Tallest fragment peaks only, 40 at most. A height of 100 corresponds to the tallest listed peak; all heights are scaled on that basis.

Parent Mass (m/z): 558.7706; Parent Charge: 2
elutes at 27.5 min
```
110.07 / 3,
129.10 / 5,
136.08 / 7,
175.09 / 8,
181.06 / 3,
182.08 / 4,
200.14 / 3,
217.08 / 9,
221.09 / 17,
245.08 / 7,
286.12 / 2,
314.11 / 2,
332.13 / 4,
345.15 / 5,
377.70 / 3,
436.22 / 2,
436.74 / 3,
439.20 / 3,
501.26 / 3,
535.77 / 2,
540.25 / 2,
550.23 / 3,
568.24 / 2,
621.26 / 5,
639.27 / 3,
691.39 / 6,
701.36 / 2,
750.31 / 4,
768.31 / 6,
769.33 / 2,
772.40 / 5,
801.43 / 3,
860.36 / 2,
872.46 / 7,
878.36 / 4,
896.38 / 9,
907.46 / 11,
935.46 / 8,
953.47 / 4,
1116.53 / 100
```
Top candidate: DEATRKAYY (0.99)
Mods: none
Elemental formula: C49H73N13O17
Mass error: +1.7 ppm
Protein match: Guanine nucleotide-binding protein-like 3-like protein (GNL3L, Q9NVN8)
Location: 117-125
Organism: Homo sapiens
Neutral mass: 1115.527 Da
Marked peaks:
mz,ion
136.08,immonium Y
182.08,y(1)
217.08,a(2)
245.08,b(2)
345.15,y(2)
377.70,b(7)-H2O²⁺
436.74,y(7)²⁺
501.26,y(8)²⁺
701.36,b(6)
772.40,b(7)
801.43,y(6)
872.46,y(7)
907.46,a(8)
935.46,b(8)
1116.53,parent

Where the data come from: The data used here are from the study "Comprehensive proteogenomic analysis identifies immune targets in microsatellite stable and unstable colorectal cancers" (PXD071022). Taxonomy: Homo sapiens. Sample details: material: primary tumor tissue (large intestine); clinical group: colorectal adenocarcinoma; extract: HLA class I peptides (W6/32 immunoprecipitation). The peptides went into the measurement without being digested by a protease. The spectra were recorded on Orbitrap Ascend.